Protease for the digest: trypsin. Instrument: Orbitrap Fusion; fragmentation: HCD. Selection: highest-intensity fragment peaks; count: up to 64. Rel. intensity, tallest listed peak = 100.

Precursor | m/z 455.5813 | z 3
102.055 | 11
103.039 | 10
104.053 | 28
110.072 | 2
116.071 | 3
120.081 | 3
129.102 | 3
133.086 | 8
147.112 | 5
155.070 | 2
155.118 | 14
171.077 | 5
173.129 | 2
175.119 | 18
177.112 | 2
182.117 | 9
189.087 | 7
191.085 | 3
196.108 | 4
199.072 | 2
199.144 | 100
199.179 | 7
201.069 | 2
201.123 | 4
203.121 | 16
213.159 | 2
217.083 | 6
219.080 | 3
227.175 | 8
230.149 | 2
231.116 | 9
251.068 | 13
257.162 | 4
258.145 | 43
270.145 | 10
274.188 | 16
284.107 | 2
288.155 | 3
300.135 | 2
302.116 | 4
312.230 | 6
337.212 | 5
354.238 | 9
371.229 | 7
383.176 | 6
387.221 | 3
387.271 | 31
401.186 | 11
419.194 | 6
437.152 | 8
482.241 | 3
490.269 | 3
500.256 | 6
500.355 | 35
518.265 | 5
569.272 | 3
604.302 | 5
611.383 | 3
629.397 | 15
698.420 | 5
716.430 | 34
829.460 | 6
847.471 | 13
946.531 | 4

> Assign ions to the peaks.
immonium E: 102.055
immonium M: 104.053
int. ST-H2O: 171.077
int. TV-CO: 173.129
y1: 175.119
int. ST: 189.087
int. MS-CO: 191.085
int. SE-H2O: 199.072
int. LI-CO: 199.179
int. MS-H2O: 201.069
int. TV: 201.123
a2: 203.121
int. IV: 213.159
int. SE: 217.083
int. MS: 219.080
int. LI: 227.175
b2: 231.116
y2-NH3: 257.162
int. STV-H2O: 270.145
y2: 274.188
int. STV: 288.155
b3-H2O: 300.135
y3: 387.271
b4-H2O: 401.186
b4: 419.194
a5: 490.269
b5-H2O: 500.256
y4: 500.355
b5: 518.265
y5-H2O: 611.383
y5: 629.397
y6-H2O: 698.420
y6: 716.430
y7-H2O: 829.460
y7: 847.471
y8: 946.531

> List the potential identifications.
VMSTVMSELIVR
Match confidence: 0.99
Runners-up: none close

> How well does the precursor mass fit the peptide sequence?
The theoretical m/z is 455.5807, which gives an error of +1.3 ppm.